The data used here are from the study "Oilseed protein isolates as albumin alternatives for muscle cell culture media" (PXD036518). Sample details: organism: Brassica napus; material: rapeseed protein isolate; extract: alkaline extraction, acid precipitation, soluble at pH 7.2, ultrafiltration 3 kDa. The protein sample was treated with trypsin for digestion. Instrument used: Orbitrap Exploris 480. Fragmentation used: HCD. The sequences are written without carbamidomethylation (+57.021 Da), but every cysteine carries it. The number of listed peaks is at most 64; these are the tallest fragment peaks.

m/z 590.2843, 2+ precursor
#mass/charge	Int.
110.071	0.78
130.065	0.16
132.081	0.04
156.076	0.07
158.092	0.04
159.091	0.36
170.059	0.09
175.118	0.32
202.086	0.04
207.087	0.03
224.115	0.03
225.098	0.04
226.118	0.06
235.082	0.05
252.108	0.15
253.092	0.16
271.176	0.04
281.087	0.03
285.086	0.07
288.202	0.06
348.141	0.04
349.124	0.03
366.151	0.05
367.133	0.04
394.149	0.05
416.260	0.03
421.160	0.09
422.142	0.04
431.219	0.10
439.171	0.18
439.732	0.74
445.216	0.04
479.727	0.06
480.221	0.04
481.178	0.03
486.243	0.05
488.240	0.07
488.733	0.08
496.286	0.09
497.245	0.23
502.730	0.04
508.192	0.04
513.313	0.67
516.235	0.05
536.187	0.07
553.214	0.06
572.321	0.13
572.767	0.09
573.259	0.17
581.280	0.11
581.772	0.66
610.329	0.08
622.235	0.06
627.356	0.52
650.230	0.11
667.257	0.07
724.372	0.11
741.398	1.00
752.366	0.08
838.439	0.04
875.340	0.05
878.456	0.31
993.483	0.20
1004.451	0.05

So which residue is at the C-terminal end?
R, arginine.

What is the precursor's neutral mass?
Taking the proton mass 1.00728 off the m/z and then multiplying by 2 gives 1178.554 Da.

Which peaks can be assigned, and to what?
| m/z | ion |
|---|---|
| 175.118 | y1 |
| 288.202 | y2 |
| 416.260 | y3 |
| 513.313 | y4 |
| 627.356 | y5 |
| 741.398 | y6 |
| 878.456 | y7 |
| 439.732 | y7(2+) |
| 993.483 | y8 |
| 497.245 | y8(2+) |
| 439.171 | b3 |
| 553.214 | b4 |
| 667.257 | b5 |
| 158.092 | y1-17 |
| 271.176 | y2-17 |
| 496.286 | y4-17 |
| 610.329 | y5-17 |
| 724.372 | y6-17 |
| 431.219 | y7-17(2+) |
| 488.240 | y8-18(2+) |
| 488.733 | y8-17(2+) |
| 421.160 | b3-18 |
| 536.187 | b4-17 |
| 650.230 | b5-17 |
| 875.340 | b7-17 |
| 581.280 | parent-18(2+) |
| 581.772 | parent-17(2+) |
| 224.115 | internal-HN-28 |
| 225.098 | internal-DH-28 |
| 226.118 | internal-PQ |
| 252.108 | internal-HN |
| 253.092 | internal-DH |
| 366.151 | internal-HNN |
| 367.133 | internal-DHN |
| 481.178 | internal-DHNN |
| 110.071 | imm. H |
| 159.091 | imm. W |

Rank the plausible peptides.
WDHNNPQIR (almost certain)

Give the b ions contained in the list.
b3, b4 and b5.

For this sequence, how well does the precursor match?
With a calculated m/z of 590.2863, the error comes to -3.4 ppm.

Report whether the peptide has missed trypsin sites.
None present.